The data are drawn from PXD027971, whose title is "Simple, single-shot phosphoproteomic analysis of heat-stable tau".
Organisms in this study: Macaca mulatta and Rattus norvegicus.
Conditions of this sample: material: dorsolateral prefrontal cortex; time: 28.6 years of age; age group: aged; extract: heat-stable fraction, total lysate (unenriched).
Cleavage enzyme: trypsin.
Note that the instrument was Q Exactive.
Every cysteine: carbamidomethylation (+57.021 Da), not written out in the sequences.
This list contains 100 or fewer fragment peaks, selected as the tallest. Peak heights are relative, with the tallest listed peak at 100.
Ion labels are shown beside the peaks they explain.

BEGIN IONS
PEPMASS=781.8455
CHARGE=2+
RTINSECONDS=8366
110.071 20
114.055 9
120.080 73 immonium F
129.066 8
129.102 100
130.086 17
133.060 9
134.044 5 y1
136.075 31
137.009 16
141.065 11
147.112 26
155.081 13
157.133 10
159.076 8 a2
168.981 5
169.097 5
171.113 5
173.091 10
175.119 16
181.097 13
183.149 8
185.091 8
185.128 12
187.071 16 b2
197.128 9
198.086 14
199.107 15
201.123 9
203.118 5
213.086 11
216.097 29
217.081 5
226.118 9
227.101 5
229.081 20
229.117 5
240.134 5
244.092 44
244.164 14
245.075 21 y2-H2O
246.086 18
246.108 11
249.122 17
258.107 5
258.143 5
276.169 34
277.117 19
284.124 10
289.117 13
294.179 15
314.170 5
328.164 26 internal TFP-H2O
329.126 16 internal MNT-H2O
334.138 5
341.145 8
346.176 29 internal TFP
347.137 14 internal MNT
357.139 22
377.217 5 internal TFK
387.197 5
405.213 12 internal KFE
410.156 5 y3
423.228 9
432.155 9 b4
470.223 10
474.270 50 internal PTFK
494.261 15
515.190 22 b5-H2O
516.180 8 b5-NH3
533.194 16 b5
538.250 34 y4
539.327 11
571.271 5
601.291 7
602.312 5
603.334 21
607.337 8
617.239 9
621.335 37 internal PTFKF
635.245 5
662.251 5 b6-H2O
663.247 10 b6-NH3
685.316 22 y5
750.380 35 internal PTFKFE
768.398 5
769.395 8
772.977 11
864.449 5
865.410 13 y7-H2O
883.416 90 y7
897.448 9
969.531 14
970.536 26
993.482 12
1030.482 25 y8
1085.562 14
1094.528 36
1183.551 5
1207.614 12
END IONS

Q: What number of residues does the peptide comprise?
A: Its length is 13 residues.

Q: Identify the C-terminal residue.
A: That is aspartate (D).

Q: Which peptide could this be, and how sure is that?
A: {"ADMNTFPTFKFED": "very high, 99%"}

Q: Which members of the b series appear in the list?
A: b2, b4 and b5.

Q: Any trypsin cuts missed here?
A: 1 skipped, after K10.